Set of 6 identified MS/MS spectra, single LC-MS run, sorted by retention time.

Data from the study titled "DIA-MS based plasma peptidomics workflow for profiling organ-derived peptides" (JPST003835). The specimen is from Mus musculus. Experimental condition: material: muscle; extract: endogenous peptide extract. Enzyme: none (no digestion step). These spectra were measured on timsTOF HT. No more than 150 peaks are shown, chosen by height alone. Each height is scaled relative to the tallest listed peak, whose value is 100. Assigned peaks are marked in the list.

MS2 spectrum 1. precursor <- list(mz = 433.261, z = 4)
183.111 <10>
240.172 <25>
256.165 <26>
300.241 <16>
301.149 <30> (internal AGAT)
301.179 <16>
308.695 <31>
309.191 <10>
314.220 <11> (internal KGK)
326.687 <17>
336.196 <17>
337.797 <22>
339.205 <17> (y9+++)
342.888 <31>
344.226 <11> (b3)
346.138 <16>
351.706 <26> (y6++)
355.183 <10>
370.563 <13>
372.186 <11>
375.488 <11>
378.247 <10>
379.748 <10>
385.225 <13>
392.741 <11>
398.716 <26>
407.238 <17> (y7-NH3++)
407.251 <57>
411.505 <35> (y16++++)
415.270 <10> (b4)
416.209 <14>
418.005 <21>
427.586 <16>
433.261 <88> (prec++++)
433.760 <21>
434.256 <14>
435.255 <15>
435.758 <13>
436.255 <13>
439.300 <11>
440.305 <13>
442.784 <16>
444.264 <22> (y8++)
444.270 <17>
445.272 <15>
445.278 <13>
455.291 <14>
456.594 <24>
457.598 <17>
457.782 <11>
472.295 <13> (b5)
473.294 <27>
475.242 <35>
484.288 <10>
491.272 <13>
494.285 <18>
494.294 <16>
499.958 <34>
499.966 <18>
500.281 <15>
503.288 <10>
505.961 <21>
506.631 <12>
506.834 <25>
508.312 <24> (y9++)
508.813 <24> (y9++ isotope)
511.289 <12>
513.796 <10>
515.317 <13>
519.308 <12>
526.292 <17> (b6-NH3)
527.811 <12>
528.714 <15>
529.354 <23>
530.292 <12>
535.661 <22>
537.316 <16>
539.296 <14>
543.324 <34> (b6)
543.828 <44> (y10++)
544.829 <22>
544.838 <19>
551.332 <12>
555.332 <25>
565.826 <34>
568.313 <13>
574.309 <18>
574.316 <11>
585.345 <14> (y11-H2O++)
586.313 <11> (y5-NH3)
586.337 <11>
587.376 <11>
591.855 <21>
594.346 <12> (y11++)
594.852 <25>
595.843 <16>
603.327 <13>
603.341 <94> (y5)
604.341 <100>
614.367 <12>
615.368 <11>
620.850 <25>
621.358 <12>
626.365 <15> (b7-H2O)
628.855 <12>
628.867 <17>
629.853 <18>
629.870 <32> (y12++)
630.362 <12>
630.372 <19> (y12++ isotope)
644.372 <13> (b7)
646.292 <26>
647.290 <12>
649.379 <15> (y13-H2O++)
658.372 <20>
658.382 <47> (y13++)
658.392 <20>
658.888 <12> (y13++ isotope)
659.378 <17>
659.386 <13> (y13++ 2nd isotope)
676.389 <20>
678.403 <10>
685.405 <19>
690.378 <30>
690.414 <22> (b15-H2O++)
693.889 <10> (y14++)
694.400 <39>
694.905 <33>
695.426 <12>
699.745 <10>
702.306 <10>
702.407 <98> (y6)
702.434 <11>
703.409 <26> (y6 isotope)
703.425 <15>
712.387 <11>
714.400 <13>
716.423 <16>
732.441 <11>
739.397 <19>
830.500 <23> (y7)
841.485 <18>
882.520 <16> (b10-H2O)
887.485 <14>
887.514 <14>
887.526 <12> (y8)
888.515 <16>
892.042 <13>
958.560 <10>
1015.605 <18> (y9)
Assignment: SKKAGATAKGKVGGRWK
Probability: 99%
Could also be: none in contention
Matched intensity: 32% | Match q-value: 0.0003

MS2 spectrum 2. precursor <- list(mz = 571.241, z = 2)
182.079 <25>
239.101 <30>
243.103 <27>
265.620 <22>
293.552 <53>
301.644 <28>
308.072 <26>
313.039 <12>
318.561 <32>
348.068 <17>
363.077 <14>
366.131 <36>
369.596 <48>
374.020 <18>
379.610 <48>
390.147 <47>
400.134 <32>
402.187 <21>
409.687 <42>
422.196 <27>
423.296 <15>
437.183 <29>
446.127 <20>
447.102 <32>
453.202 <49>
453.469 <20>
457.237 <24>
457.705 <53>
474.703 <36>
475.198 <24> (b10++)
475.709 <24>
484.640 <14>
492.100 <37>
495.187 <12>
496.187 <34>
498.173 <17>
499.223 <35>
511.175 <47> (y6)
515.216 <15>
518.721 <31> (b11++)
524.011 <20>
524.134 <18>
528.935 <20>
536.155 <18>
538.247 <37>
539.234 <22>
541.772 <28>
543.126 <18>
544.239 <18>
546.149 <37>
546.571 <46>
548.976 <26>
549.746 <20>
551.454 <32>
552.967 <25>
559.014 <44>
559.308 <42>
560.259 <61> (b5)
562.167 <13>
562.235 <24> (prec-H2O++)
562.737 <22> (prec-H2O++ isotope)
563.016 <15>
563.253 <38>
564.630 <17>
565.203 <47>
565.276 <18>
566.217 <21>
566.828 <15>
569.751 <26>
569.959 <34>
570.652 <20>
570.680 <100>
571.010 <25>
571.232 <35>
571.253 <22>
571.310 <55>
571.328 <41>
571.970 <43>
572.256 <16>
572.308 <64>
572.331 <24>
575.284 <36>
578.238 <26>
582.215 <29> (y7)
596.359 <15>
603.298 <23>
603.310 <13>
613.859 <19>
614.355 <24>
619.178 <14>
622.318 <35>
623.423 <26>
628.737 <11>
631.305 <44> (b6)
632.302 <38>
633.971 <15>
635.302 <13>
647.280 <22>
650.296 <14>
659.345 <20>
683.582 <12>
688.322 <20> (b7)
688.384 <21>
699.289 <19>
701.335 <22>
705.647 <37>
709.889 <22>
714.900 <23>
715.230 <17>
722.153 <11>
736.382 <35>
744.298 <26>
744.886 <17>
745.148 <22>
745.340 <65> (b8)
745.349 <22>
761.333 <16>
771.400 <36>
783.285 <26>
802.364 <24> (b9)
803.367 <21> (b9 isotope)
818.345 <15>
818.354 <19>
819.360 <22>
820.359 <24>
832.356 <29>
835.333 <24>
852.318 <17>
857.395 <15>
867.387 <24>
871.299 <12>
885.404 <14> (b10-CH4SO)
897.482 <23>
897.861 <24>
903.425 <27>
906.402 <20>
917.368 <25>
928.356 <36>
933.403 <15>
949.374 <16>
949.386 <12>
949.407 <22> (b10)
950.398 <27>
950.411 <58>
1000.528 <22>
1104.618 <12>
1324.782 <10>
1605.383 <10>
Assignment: MRGSQAGGGM[+15.9949]SS
Probability: 90%
Could also be: none in contention
Matched intensity: 11% | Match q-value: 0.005

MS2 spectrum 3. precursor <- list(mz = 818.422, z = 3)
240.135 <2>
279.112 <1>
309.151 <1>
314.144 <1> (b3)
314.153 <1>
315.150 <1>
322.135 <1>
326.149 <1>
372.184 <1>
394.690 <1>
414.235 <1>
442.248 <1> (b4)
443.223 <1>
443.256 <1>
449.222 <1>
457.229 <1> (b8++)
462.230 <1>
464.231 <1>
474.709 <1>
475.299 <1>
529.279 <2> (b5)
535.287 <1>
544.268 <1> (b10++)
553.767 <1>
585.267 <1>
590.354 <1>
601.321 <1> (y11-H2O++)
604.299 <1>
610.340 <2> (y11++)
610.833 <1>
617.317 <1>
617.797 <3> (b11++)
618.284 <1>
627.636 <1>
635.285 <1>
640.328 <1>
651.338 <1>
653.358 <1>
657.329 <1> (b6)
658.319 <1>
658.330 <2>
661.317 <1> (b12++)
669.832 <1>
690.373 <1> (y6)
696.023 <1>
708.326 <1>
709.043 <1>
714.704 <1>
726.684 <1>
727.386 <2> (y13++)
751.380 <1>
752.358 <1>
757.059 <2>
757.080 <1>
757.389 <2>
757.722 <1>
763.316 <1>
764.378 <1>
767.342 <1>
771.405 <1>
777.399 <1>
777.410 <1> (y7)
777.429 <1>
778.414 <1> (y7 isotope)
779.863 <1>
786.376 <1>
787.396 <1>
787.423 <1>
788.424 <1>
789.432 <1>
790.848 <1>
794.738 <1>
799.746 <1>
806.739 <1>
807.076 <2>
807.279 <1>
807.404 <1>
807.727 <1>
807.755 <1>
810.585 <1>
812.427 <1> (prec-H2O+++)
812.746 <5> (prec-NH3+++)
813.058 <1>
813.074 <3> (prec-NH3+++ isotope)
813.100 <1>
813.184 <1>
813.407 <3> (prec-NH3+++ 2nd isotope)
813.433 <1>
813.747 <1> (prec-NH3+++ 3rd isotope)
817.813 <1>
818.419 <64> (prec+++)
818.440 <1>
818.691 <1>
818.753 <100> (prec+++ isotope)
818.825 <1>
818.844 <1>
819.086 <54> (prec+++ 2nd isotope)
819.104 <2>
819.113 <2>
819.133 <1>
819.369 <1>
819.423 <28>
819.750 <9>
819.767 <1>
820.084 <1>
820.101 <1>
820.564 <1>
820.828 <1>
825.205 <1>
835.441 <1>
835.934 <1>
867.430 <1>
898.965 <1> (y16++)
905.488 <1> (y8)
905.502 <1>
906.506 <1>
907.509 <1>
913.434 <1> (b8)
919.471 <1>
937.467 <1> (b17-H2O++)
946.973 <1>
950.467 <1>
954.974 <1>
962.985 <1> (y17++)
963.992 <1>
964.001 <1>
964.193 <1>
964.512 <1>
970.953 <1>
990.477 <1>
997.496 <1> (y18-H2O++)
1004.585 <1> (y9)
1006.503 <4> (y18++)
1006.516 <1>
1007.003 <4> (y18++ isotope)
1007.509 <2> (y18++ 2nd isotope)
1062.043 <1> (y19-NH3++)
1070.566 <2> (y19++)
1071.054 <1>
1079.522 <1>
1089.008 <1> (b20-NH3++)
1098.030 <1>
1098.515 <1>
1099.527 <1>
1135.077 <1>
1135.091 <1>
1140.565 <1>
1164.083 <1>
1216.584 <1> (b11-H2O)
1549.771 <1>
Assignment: GQQKSQQQSSFSQVKSQSSQLK
Probability: 99%
Could also be: none in contention
Matched intensity: 66% | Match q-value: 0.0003

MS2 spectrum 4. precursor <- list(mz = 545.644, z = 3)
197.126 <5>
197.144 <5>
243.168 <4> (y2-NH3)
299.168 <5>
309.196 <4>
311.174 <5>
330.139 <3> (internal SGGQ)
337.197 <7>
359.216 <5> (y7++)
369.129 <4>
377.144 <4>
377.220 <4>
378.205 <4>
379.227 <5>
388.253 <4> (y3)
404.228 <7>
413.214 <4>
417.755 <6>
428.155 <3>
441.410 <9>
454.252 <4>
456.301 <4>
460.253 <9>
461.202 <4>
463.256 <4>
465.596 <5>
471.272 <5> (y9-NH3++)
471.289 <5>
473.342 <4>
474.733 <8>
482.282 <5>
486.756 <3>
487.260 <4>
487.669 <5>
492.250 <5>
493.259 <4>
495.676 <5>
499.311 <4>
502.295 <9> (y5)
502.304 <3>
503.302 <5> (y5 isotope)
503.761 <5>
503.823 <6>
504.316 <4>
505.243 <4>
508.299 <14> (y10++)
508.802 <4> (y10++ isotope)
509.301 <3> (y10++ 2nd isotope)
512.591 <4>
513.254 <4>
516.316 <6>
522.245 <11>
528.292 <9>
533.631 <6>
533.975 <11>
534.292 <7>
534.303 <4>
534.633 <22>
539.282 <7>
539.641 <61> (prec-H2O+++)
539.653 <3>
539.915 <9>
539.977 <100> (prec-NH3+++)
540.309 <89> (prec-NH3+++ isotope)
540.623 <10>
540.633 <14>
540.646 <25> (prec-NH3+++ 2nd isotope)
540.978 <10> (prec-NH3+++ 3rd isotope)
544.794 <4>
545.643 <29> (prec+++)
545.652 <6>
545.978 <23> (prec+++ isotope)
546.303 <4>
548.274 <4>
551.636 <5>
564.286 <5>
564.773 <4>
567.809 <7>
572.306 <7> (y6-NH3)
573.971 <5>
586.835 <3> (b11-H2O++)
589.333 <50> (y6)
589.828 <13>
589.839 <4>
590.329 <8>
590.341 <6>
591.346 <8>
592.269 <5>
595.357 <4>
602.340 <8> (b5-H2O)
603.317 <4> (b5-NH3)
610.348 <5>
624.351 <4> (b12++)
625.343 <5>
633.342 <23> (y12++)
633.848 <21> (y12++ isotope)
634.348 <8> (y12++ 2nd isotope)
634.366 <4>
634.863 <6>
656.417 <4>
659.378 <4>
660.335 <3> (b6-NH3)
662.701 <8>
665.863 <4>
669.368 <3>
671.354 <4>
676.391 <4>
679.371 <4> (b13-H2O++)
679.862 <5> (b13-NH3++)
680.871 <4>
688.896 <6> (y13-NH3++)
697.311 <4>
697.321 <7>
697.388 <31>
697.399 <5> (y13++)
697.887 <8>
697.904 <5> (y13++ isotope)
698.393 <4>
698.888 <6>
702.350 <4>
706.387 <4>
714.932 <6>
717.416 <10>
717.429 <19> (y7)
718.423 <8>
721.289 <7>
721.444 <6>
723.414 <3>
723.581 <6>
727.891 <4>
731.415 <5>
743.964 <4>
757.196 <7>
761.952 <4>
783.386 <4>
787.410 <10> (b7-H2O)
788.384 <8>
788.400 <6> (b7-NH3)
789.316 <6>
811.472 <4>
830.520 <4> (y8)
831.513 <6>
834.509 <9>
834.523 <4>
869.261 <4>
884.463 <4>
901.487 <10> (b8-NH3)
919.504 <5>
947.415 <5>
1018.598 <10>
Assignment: QIKSYGQLKSGGQLK
Probability: 99%
Could also be: none in contention
Matched intensity: 47% | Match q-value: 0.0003

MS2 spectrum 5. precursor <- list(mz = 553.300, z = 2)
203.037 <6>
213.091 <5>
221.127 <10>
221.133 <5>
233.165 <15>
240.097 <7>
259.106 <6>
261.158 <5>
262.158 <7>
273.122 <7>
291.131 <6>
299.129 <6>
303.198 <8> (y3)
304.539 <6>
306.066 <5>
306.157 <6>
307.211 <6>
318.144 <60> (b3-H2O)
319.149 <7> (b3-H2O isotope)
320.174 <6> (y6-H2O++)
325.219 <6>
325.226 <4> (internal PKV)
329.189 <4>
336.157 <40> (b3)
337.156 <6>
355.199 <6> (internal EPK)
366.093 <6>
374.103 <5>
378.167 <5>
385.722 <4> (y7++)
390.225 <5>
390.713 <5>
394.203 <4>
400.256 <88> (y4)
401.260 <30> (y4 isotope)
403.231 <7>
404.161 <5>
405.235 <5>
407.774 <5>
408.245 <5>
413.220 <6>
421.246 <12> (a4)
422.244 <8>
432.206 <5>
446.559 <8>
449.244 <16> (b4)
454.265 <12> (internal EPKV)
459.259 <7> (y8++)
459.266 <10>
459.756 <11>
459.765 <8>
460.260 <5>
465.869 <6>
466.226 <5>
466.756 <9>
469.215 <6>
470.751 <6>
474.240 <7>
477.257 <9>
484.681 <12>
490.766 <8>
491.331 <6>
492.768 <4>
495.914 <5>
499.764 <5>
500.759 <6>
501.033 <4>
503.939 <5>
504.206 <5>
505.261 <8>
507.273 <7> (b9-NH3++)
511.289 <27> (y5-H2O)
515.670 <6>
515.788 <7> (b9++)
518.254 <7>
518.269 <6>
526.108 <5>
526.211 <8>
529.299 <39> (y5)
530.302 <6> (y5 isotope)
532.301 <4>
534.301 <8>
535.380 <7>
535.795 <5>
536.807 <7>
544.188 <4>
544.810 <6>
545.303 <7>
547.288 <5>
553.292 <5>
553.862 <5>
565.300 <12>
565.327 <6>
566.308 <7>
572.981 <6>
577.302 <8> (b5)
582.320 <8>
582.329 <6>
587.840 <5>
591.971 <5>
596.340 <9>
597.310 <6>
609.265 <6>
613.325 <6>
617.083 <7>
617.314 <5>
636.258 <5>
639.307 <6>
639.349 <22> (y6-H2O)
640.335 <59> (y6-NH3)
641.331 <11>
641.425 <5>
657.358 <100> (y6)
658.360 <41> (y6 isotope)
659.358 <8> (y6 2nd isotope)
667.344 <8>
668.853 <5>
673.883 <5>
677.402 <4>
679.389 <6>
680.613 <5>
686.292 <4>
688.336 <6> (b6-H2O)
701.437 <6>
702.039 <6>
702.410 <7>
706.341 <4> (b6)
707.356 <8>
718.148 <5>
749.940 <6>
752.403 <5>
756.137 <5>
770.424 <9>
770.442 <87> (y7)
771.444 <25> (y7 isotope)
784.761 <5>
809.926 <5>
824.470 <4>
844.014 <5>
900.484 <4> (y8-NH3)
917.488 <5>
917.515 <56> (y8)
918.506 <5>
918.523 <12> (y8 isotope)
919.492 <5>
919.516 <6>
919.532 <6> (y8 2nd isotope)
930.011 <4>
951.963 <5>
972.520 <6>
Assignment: STFIQEPKVG
Probability: 99%
Could also be: none in contention
Matched intensity: 53% | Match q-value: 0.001

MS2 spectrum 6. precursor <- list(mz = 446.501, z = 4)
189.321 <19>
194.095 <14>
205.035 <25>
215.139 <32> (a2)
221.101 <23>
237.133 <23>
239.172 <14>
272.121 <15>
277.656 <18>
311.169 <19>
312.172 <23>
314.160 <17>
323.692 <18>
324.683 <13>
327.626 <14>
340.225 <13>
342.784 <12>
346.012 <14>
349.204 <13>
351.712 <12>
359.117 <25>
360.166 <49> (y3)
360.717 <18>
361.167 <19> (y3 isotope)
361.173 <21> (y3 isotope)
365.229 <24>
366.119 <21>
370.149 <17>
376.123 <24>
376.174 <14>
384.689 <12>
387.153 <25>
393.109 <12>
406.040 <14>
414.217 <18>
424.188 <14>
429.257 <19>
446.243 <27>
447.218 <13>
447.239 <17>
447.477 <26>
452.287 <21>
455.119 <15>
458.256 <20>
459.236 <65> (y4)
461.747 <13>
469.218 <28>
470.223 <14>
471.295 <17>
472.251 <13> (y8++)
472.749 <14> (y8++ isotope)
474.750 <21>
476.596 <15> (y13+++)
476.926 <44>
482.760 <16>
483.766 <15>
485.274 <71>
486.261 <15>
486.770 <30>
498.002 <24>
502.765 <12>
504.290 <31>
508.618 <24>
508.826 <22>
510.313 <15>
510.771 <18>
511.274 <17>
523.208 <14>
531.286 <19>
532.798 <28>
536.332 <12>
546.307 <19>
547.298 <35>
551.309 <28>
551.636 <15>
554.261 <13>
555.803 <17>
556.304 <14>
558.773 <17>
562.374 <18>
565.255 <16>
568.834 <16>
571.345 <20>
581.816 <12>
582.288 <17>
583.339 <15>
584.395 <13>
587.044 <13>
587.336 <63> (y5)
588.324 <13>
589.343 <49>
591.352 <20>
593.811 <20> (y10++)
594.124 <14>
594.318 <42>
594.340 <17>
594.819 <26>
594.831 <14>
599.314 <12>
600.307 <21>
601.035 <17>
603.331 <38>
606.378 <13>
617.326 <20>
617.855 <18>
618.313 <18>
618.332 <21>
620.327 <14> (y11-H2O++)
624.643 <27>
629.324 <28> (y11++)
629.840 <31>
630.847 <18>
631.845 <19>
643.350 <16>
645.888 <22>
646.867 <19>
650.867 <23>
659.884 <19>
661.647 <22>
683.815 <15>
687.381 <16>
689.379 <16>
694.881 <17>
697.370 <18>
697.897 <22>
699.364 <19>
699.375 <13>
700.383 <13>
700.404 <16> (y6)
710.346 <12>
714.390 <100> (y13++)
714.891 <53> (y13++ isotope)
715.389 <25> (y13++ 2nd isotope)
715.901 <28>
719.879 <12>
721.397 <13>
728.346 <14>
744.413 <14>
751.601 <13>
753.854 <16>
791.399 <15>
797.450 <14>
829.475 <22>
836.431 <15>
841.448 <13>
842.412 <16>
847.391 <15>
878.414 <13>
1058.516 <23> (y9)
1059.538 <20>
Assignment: IEIGLAKDDQLKVHGF
Probability: 99%
Could also be: none in contention
Matched intensity: 18% | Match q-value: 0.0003